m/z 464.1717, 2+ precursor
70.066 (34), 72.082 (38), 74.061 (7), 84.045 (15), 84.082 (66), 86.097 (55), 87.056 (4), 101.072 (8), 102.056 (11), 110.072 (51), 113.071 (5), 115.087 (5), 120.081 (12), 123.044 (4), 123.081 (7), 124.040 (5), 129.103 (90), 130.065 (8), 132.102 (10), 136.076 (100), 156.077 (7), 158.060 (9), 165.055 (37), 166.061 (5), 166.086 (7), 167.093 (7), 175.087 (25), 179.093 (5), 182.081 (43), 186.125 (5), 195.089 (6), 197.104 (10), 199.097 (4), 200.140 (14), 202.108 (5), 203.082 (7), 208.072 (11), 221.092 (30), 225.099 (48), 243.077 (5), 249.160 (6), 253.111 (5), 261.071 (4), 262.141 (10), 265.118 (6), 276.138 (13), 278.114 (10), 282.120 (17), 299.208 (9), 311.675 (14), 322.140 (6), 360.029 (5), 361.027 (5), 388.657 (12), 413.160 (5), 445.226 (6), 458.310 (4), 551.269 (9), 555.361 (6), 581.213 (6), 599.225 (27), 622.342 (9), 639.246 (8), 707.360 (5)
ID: SHGMEGM[Oxidation]Y, 0.99
Modifications: oxidation on M7 | Calculated monoisotopic mass: 926.3262 Da | Bonds covered: 5 of 7 | Organism: Nitrospira moscoviensis | Specificity: one end was not made by the enzyme | Residues whose order the peaks leave open: S1-H2, E5-G6
Labelled peaks: 84.045 Imm-E-H2O, 102.056 Imm-E, 110.072 Imm-H, 136.076 Imm-Y, 182.081 y1, 197.104 a2, 225.099 b2, 265.118 y2-CH4SO, 282.120 b3, 322.140 y3-CH4SO, 413.160 b4, 581.213 b6-H2O, 599.225 b6, 639.246 y6-CH4SO

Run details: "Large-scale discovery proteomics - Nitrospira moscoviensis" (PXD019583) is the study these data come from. The origin of the sample is Nitrospira moscoviensis. Conditions of this sample: strain: M-1; genome: NZ_CP011801.1; material: cells; medium: NOB mineral salts medium with nitrite; setting: membrane bioreactor, steady state; extract: membrane protein fraction (DDM solubilised). Digestion was done with chymotrypsin. Spectra were acquired on Q Exactive.